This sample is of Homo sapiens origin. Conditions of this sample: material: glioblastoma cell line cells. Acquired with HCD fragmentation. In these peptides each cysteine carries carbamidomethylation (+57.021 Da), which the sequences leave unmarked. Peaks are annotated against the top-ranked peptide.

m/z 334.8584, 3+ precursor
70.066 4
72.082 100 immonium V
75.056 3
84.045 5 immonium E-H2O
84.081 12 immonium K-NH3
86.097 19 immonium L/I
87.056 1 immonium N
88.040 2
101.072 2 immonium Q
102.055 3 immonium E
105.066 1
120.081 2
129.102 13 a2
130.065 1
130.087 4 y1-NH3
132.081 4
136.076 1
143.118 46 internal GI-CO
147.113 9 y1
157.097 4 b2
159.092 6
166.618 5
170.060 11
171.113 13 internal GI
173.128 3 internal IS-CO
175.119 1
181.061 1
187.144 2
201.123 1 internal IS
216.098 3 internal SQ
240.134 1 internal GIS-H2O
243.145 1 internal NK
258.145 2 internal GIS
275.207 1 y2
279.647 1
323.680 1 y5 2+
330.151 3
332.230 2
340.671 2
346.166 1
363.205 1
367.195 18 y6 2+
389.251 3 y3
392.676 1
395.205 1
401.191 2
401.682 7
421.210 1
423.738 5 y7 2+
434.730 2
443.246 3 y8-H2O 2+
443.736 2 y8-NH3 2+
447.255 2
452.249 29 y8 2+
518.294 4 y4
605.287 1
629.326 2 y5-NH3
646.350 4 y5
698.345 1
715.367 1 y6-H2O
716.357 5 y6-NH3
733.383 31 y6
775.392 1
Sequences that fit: {"VGISQENKK": 0.99}
Chemical formula: C42H75N13O15; Precursor error: +2.8 ppm; Organism: Homo sapiens; Neutral mass: 1001.553 Da; Order not shown by the fragments: none